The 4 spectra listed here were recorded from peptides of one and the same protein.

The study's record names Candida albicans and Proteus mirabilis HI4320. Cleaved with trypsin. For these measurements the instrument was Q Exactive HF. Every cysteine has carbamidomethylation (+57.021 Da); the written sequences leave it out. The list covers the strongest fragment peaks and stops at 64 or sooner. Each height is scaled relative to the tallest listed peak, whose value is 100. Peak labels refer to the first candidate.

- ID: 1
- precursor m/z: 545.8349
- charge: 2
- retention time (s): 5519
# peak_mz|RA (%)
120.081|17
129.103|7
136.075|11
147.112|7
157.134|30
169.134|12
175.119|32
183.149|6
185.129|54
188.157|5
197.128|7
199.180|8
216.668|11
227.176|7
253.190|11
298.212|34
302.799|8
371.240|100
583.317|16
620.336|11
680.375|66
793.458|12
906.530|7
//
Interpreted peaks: y1 175.119 | y3 371.240 | y5 583.317 | y6 680.375 | y7 793.458 | y8 906.530 | b2 185.129 | b3 298.212 | a2 157.134 | int PV-CO 169.134 | int PV 197.128 | int LI-CO 199.180 | int LI 227.176
Possible peptides: {"ALILPPDPVR": 0.99}

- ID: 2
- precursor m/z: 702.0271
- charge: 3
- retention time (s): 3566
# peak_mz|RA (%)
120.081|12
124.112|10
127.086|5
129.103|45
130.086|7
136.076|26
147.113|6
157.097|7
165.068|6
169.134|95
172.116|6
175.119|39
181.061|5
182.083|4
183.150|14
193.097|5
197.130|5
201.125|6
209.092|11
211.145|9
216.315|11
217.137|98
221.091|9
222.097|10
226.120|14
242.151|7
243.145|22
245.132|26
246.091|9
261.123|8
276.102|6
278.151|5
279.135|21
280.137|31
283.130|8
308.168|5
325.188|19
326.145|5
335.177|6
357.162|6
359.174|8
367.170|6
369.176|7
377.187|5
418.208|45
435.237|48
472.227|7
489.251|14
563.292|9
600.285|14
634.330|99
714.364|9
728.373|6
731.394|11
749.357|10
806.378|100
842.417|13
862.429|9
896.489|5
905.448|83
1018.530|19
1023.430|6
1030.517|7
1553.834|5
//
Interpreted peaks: y1 175.119 | y3 435.237 | y4 563.292 | y5 634.330 | y6 749.357 | y7 806.378 | y8 905.448 | y9 1018.530 | b2 245.132 | b3 359.174 | y3-NH3 418.208 | a2 217.137 | int VG-CO 129.103 | int VG 157.097 | int PL-CO 183.150 | int PL 211.145 | int QP 226.120 | int QL 242.151 | int NK 243.145 | int MN 246.091 | int PY 261.123 | int M[Oxidation]Q 276.102 | int PLN 325.188 | int PLNM[Oxidation]Q 600.285 | immonium Y 136.076
Possible peptides: {"IMNKPLNM[Oxidation]QLVGDAQPYR": 0.99}

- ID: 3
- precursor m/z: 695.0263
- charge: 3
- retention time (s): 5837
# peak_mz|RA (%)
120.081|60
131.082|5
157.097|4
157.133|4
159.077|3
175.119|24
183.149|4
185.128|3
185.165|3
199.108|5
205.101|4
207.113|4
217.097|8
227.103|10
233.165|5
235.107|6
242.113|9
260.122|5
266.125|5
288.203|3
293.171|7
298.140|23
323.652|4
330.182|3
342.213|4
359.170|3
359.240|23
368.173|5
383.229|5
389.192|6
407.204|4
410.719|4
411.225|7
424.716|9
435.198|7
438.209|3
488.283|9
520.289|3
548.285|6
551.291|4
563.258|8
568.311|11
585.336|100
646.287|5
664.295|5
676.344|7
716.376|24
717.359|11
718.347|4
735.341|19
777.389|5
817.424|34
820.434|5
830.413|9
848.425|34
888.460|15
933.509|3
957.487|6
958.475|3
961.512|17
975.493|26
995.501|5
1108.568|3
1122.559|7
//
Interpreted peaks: y1 175.119 | y2 288.203 | y3 359.240 | y4 488.283 | y5 585.336 | y5²⁺ 293.171 | y6 716.376 | y7 817.424 | y8 888.460 | y9 975.493 | y10 1122.559 | b4 411.225 | b5 548.285 | b6 676.344 | b7 777.389 | b8 848.425 | b8²⁺ 424.716 | b9 961.512 | y3-NH3 342.213 | y5-NH3 568.311 | y9-H2O 957.487 | b8-H2O 830.413 | a2 183.149 | a4 383.229 | a5 520.289 | a8 820.434 | a9 933.509 | int SA-CO 131.082 | int AL-CO 157.133 | int SA 159.077 | int AL 185.128 | int PE-CO 199.108 | int FS-CO 207.113 | int FS-H2O 217.097 | int PE 227.103 | int FS 235.107 | int SAT-H2O 242.113 | int SAT 260.122 | int HQ 266.125 | int PAE 298.140 | int PAEH 435.198 | int HQTA 438.209 | int PAEHQ 563.258 | immonium F 120.081
Possible peptides: {"IPAEHQTALFSATMPEAIR": 0.99}

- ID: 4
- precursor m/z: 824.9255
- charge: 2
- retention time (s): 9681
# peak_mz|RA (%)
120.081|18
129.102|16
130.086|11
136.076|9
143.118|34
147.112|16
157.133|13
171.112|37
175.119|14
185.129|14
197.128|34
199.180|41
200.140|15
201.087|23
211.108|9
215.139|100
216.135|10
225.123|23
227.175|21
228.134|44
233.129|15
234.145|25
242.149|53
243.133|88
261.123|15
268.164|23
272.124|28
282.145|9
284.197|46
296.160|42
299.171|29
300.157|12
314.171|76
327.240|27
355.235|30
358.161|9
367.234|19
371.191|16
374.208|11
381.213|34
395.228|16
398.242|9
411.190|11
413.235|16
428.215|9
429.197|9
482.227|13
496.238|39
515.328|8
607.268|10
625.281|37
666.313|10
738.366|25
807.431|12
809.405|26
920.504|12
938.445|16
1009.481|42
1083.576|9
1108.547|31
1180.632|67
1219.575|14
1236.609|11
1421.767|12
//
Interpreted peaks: y1 147.112 | y2 234.145 | y3 381.213 | y4 496.238 | y5 625.281 | y6 738.366 | y7 809.405 | y8 938.445 | y9 1009.481 | y10 1108.547 | y11 1236.609 | b2 243.133 | b3 314.171 | b4 413.235 | y1-H2O 129.102 | y1-NH3 130.086 | y2-H2O 216.135 | y5-H2O 607.268 | y11-NH3 1219.575 | b2-H2O 225.123 | b3-H2O 296.160 | b4-H2O 395.228 | a2 215.139 | int AV-CO 143.118 | int LA-CO 157.133 | int AV 171.112 | int LA 185.129 | int VQ-CO 200.140 | int AE 201.087 | int VQ 228.134 | int AEA 272.124 | int VAE-H2O 282.145 | int LAV 284.197 | int AVQ 299.171 | int VAE 300.157 | int IED 358.161 | int VAEA 371.191 | int AVQV 398.242 | int QVAE 428.215 | int AIED 429.197 | immonium F 120.081
Possible peptides: {"ELAVQVAEAIEDFSK": 0.99}

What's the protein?
ATP-dependent RNA helicase DeaD (deaD, B4F2C5, Proteus mirabilis).

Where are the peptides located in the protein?
ELAVQVAEAIEDFSK (91-105), IPAEHQTALFSATMPEAIR (183-201), ALILPPDPVR (442-451), IMNKPLNMQLVGDAQPYR (545-562).

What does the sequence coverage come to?
10% coverage, from 62 of 616 residues.